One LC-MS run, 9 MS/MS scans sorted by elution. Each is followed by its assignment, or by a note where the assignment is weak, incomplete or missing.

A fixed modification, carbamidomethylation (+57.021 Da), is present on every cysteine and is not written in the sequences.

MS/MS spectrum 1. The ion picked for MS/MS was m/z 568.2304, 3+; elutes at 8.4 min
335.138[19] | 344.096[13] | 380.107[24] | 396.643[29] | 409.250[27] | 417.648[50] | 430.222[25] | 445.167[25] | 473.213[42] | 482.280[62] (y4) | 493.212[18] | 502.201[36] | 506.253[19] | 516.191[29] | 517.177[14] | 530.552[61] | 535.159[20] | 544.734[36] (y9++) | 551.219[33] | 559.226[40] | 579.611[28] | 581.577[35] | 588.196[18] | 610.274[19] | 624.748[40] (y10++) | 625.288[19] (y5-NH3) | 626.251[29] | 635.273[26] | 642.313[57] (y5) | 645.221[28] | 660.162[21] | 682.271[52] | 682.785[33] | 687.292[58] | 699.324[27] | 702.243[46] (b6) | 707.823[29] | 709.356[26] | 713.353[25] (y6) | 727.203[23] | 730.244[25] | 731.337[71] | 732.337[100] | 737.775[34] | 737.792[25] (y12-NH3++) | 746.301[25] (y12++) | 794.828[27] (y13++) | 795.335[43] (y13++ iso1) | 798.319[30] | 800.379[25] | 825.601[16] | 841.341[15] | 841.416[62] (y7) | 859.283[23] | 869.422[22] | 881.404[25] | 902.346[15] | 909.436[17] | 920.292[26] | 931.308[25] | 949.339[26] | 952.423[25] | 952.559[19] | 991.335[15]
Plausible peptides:
1) NPENCSCQACGLHR	0.99
Modifications: only the fixed ones
Formula: C64H103N25O24S3
Precursor error: -4.5 ppm
Protein: Coiled-coil domain-containing protein 82 (CCDC82, Q8N4S0)
Organism: Homo sapiens

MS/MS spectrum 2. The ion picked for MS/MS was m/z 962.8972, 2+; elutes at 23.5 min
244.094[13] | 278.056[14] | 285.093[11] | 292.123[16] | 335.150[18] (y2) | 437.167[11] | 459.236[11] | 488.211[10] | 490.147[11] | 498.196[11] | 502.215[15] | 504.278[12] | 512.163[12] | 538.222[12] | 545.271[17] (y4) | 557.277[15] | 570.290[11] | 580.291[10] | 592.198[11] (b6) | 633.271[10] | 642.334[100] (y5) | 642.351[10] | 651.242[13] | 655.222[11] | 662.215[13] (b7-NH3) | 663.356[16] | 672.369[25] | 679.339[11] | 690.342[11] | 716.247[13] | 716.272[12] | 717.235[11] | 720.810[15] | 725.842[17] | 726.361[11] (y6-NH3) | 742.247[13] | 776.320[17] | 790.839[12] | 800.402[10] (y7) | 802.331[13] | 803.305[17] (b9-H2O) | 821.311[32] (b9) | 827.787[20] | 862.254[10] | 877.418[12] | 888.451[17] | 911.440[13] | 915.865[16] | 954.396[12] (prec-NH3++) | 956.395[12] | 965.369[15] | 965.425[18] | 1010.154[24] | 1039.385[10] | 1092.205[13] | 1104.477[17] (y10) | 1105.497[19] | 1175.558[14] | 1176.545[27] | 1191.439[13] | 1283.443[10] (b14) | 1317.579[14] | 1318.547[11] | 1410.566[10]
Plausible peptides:
1) GNSSMDSAAGCSGTPPICR	0.90
Modifications: only the fixed ones
Formula: C73H121N25O30S3
Precursor error: -3.9 ppm
Protein: Neurofibromin (NF1, P21359)
Organism: Homo sapiens

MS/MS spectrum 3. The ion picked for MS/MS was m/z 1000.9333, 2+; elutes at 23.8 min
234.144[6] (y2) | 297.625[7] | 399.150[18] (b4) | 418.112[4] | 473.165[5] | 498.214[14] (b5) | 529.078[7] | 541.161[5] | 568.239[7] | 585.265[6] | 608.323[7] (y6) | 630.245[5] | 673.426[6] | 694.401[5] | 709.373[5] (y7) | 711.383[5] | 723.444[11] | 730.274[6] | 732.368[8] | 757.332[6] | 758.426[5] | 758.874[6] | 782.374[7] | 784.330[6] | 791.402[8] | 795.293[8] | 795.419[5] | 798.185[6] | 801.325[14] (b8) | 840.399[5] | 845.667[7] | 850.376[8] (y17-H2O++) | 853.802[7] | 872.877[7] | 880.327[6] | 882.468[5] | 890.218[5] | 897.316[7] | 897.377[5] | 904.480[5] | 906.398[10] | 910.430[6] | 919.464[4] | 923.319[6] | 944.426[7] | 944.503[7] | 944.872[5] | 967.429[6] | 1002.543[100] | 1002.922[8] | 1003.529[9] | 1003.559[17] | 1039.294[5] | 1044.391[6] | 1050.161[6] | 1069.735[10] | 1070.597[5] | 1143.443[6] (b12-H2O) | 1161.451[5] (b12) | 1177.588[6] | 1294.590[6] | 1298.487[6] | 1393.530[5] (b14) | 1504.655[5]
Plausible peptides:
1) DPADVSSESDSAMTSSTVSK	0.90
Modifications: none
Formula: C78H129N21O38S
Precursor error: -0.4 ppm
Protein: Beclin 1-associated autophagy-related key regulator (ATG14, Q6ZNE5)
Organism: Homo sapiens

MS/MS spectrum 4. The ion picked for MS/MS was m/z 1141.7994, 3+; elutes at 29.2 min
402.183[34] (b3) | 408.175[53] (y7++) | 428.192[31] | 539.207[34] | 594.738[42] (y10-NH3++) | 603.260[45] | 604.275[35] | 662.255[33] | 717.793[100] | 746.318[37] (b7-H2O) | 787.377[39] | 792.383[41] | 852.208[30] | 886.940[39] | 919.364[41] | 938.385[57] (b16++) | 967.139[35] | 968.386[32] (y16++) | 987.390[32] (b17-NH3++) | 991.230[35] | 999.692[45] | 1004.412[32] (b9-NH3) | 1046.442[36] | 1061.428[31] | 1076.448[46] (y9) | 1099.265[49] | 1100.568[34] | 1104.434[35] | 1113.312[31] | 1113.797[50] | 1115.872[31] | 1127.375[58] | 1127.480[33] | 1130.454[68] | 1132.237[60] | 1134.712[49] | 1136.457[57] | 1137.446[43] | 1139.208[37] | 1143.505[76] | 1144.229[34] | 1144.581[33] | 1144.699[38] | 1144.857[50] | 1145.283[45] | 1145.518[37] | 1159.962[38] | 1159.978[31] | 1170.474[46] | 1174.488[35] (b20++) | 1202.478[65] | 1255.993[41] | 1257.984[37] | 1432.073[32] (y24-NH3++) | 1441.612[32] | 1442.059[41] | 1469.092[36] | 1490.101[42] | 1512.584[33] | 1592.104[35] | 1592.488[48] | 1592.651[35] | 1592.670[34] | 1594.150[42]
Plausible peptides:
1) IQCAAGYEQSEHNVCQDIDECTAGTHNCR	0.60
2) another sequence or form	0.40

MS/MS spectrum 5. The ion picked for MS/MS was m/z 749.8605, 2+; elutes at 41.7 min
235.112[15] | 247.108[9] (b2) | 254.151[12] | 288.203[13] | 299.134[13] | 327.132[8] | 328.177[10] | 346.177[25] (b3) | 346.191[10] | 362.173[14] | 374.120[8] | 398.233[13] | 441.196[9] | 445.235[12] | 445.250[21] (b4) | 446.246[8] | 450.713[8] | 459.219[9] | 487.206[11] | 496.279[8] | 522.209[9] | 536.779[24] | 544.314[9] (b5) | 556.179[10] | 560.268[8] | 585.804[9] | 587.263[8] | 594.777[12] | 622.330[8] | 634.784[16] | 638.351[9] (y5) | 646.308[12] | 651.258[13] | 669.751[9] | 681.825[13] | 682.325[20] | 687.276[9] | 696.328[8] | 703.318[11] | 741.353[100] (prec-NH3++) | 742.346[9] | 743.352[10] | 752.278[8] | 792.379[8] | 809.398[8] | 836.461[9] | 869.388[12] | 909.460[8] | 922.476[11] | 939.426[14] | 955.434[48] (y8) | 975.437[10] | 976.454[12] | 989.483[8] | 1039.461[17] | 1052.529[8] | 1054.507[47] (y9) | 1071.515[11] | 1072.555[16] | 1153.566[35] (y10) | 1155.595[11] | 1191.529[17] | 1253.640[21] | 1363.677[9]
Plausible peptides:
1) M[Oxidation]VVVVSDDYLQSK	0.90
Modifications: oxidation on M1
Formula: C65H107N15O23S
Precursor error: -21.4 ppm
Protein: Myeloid differentiation primary response protein MyD88 (MYD88, Q99836)
Organism: Homo sapiens

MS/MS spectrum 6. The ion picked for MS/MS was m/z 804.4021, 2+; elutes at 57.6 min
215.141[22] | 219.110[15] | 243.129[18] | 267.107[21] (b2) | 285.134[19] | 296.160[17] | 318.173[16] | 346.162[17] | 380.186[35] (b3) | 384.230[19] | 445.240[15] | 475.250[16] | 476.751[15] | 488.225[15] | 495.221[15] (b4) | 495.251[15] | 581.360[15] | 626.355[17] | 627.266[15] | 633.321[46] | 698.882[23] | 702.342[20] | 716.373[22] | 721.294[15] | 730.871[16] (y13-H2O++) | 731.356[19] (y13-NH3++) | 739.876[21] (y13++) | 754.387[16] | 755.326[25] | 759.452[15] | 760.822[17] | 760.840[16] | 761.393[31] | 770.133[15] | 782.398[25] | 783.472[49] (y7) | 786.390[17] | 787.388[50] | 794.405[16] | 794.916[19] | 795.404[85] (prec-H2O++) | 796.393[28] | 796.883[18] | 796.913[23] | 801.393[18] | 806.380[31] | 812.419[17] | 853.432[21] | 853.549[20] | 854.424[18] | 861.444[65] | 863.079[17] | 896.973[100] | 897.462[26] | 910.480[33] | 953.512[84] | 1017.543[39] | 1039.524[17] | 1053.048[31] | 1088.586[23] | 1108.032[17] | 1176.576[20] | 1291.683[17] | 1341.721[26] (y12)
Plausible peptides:
1) EHLDENSPLGDLLR	0.90
Modifications: none
Formula: C68H110N20O25
Precursor error: -3.4 ppm
Protein: 1-phosphatidylinositol 4,5-bisphosphate phosphodiesterase gamma-1 (PLCG1, P19174)
Organism: Homo sapiens

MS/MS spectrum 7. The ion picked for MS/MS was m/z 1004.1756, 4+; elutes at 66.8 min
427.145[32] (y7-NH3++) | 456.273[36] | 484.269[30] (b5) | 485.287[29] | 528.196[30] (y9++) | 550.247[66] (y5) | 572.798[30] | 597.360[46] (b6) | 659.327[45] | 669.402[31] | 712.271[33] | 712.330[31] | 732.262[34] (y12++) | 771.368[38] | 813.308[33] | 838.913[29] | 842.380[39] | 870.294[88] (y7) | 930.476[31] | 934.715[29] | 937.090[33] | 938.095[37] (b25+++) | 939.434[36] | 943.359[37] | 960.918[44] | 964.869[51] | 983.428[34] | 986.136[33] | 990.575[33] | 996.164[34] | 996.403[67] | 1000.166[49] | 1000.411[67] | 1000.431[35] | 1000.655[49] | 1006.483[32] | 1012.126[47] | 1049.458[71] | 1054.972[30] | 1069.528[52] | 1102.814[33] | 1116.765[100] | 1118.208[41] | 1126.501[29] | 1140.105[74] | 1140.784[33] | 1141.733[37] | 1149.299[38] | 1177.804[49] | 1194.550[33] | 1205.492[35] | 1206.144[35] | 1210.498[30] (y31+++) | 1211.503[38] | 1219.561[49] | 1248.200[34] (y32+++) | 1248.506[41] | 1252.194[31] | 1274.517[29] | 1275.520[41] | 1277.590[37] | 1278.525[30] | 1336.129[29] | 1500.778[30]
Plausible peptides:
1) SPSIVLADADMEHAVEQCHEALFFNM[Oxidation]GQCCCAGSR	0.70
2) SPSIVLADADM[Oxidation]EHAVEQCHEALFFNMGQCCCAGSR	0.20
Localization is not certain.
Protein: Aldehyde dehydrogenase X, mitochondrial (ALDH1B1, P30837)
Organism: Homo sapiens

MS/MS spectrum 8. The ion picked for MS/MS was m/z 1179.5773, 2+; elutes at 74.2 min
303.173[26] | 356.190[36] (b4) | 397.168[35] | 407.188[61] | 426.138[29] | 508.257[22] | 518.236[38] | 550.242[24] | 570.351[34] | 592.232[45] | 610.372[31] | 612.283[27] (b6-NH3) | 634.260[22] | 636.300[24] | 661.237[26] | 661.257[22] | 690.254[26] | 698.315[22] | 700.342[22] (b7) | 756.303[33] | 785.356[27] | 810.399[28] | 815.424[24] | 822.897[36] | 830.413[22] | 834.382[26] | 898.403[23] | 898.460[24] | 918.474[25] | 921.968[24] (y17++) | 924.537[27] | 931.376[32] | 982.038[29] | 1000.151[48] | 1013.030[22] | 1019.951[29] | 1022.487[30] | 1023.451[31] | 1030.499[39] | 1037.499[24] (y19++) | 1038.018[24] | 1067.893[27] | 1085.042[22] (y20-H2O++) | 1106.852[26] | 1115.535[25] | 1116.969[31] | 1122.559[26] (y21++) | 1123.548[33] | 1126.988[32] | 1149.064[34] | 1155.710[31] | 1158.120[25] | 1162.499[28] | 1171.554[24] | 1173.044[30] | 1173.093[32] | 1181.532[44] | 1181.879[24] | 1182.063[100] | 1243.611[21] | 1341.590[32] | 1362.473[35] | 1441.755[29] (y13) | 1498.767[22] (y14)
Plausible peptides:
1) NGLACLACGPQLEVVNSITGER	0.90
Modifications: only the fixed ones
Formula: C97H164N30O34S2
Precursor error: -2.8 ppm
Protein: Protein ELYS (AHCTF1, Q8WYP5)
Organism: Homo sapiens

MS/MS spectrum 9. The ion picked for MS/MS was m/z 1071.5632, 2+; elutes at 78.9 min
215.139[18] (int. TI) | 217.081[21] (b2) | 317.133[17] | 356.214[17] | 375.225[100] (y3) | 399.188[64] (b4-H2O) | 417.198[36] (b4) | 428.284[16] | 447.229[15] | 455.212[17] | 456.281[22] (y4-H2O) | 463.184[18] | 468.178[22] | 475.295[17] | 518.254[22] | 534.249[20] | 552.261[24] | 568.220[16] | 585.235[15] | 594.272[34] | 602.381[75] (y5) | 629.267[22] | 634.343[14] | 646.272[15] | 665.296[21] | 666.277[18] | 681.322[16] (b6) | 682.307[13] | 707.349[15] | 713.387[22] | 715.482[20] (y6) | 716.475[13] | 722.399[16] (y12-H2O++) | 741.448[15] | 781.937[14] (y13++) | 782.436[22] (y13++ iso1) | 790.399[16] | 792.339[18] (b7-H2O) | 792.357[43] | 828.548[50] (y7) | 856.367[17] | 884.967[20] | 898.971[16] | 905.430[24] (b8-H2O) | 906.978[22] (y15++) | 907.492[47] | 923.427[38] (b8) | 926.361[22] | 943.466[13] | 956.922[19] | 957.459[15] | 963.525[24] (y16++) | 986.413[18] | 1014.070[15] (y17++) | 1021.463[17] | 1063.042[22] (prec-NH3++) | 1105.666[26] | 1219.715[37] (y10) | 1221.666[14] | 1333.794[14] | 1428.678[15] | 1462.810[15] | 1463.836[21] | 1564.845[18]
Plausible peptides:
1) DTISYTELDFELIKVEVK	0.99
Modifications: none
Formula: C98H156N20O33
Precursor error: -1.2 ppm
Protein: Olfactomedin-4 (OLFM4, Q6UX06)
Organism: Homo sapiens

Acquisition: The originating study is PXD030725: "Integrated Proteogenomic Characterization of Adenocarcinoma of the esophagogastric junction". Sample from Homo sapiens. Digest: trypsin. Acquisition was done on autoflex.